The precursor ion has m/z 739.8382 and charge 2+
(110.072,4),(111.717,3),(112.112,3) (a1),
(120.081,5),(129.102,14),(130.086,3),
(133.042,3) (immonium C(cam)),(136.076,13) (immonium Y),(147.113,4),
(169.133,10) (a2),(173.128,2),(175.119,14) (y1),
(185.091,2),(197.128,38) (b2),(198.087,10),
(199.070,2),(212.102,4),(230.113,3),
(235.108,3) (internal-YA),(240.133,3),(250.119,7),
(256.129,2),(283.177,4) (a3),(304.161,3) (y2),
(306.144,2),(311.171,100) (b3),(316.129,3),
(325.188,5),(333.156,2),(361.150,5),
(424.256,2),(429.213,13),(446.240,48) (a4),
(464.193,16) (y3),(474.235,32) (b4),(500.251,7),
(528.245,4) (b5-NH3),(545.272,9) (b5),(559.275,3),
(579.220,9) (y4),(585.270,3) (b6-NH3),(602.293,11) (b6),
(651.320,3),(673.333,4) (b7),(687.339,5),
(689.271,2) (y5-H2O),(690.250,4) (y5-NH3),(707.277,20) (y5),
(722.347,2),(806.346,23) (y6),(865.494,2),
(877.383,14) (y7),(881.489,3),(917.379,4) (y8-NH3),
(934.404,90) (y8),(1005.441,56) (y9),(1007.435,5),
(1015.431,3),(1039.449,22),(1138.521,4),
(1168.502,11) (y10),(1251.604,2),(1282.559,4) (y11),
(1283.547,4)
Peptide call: (+26)-LGNYAGAVQDC(cam)ER
Posterior probability: 0.85
Mass error: -0.1 ppm
Bonds covered: 11 of 12
Species: Homo sapiens
Order taken from the database: L1-G2

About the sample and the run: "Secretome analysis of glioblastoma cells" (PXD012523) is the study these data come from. Taxon: Homo sapiens. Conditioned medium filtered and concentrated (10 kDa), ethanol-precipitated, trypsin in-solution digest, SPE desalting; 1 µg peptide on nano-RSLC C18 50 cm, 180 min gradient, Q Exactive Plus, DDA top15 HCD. Sample details: strain: LN308 glioblastoma cell line; material: conditioned medium (secretome); medium: serum-free DMEM; extract: ethanol-precipitated proteins, tryptic digest. Digestion protease: trypsin. The fragments were produced by HCD.